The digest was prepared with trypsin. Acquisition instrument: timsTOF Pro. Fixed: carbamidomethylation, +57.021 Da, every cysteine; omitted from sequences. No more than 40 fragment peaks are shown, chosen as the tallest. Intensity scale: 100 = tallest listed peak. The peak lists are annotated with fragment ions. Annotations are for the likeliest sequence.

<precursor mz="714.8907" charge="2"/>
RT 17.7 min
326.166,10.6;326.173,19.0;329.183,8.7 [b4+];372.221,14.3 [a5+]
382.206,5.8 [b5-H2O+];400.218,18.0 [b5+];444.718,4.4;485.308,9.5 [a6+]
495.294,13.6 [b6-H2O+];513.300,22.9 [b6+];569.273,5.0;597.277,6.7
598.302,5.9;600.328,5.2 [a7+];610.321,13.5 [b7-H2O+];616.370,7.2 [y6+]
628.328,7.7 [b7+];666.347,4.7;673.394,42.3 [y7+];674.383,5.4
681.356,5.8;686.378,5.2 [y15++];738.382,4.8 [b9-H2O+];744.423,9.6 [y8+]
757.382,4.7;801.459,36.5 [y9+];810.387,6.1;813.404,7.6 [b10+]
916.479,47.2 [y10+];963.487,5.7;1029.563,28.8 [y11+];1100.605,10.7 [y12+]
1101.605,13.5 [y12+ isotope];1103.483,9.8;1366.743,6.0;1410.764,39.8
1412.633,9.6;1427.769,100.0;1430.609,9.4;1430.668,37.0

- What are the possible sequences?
  GTGLALDGAGGTGIIR
Conf.: 99%

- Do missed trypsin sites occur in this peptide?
  No, none.